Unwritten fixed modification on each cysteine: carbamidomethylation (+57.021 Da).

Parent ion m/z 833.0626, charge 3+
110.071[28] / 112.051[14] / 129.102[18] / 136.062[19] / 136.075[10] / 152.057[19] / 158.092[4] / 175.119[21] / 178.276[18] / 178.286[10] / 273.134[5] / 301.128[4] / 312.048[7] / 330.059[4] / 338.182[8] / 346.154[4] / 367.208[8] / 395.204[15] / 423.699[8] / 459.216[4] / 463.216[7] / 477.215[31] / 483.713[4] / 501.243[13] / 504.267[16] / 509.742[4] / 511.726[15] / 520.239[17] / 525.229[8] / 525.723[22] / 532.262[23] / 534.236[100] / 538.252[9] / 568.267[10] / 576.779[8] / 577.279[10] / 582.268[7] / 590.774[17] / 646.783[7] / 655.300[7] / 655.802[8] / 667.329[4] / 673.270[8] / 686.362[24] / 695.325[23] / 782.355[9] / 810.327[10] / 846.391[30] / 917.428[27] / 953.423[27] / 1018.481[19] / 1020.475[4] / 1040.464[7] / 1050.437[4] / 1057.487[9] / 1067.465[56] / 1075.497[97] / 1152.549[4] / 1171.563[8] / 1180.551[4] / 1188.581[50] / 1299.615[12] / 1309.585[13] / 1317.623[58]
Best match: TGVHHYSGNNIELGTACGKYYR (almost certain, 99%)
Modifications: only the fixed ones | Molecular formula: C108H161N33O34S | Intensity explained: 80% | Cleavages seen: 16 of 21 | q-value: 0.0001 | Protein: Large ribosomal subunit protein eL30 (Rpl30, P62889) | Measured neutral mass: 2496.166 Da | Order not shown by the fragments: T1-H4, G8-N9, G18-K19
Fragment matches: 110.07 immonium H; 136.08 immonium Y; 158.09 y1-17; 175.12 y1; 273.13 int(HY-28); 301.13 int(HY); 338.18 y2; 346.15 int(CGK); 367.21 a4; 395.20 b4; 423.70 y6^2+; 459.22 y7^2+; 477.22 b9^2+; 501.24 y3; 504.27 a5; 509.74 y8^2+; 525.23 b10-18^2+; 525.72 b10-17^2+; 532.26 b5; 534.24 b10^2+; 538.25 y9^2+; 582.27 b11-17^2+; 590.77 b11^2+; 646.78 b12-17^2+; 655.30 b12^2+; 655.80 b12^2+ M+1; 667.33 a6; 686.36 y5; 695.33 b6; 782.36 b7; 846.39 y6; 917.43 y7; 953.42 b9; 1018.48 y8; 1050.44 b10-17; 1057.49 y9-18; 1067.47 b10; 1075.50 y9; 1152.55 a11; 1171.56 y10-17; 1180.55 b11; 1188.58 y10; 1299.62 y11-18; 1309.59 b12; 1317.62 y11

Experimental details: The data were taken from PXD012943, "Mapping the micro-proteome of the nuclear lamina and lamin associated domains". The sample was sourced from Mus musculus. Proteolysis: trypsin. MS/MS on LTQ Orbitrap, fragmentation by HCD.